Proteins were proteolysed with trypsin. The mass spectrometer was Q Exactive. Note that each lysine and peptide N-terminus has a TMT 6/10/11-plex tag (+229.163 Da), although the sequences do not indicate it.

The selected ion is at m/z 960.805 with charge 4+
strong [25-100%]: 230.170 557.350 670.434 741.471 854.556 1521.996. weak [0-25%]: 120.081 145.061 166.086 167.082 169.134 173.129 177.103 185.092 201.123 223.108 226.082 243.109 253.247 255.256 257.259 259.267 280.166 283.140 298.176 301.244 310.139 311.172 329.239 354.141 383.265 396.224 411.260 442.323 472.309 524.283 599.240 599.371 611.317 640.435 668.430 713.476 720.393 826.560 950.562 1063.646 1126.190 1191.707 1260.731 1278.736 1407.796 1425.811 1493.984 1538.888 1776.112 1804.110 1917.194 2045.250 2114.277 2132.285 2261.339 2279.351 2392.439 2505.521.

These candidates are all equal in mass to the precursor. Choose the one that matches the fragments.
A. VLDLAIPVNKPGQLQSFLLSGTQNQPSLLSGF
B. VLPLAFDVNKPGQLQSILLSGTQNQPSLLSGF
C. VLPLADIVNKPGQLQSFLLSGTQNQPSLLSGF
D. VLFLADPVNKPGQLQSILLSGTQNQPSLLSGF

Choose A, VLDLAIPVNKPGQLQSFLLSGTQNQPSLLSGF.

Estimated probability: 0.99
Interpreted peaks:
ion	m/z
imm. F	120.081
SG internal	145.061
y(1)	166.086
PS-H2O internal	167.082
LS-CO internal	173.129
PS internal	185.092
LS internal	201.123
y(2)	223.108
cleaved tag	230.170
QN internal	243.109
PSL-H2O internal	280.166
PGQ internal	283.140
PSL internal	298.176
a(1)	301.244
y(3)	310.139
PVN internal	311.172
b(1)	329.239
PGQL internal	396.224
PSLL internal	411.260
b(2)	442.323
NK internal	472.309
PGQLQ internal	524.283
b(3)	557.350
PGQLQS internal	611.317
PVNK internal	668.430
b(4)	670.434
a(5)	713.476
y(7)	720.393
b(5)	741.471
a(6)	826.560
b(6)	854.556
a(13)	1776.112
b(13)	1804.110
b(14)	1917.194
b(15)	2045.250
b(16)-H2O	2114.277
b(16)	2132.285
b(17)-H2O	2261.339
b(17)	2279.351
b(18)	2392.439
b(19)	2505.521